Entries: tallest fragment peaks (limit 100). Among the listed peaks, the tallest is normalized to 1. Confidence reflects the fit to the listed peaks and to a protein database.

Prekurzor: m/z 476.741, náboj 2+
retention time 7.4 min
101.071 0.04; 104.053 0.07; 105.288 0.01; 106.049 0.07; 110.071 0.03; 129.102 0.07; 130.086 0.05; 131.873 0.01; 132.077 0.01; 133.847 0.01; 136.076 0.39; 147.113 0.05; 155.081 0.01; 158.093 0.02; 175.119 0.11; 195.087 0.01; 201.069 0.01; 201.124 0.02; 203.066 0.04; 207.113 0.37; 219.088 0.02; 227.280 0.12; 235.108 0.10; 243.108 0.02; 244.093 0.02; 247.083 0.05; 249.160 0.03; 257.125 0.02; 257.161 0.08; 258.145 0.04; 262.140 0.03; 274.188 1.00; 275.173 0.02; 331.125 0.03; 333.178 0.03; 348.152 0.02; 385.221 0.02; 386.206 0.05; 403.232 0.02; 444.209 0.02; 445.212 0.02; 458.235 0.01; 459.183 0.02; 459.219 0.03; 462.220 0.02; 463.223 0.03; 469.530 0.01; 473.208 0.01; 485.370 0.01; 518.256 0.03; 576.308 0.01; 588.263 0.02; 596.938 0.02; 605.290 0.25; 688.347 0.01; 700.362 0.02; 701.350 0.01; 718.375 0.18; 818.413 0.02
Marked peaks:
101.071,imm(Q)
129.102,y1-H2O
130.086,y1-NH3
136.076,imm(Y)
147.113,y1
201.124,int. IS
203.066,int. SD
207.113,a2
235.108,b2
244.093,int. DQ
257.125,int. QQ
257.161,y2-H2O
258.145,y2-NH3
275.173,y2
331.125,int. SDQ
385.221,y3-H2O
386.206,y3-NH3
403.232,y3
444.209,int. ISDQ
459.183,int. SDQQ
518.256,y4
588.263,y5-NH3
605.290,y5
700.362,y6-H2O
701.350,y6-NH3
718.375,y6
Interpretation: AYISDQQK (0.50); or AYLSDQQK (0.50)
These differ only by I and L, which have the same mass.
Neutral mass: 951.467 Da

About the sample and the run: The peptides come from proteins digested with trypsin. The spectra were recorded with HCD fragmentation.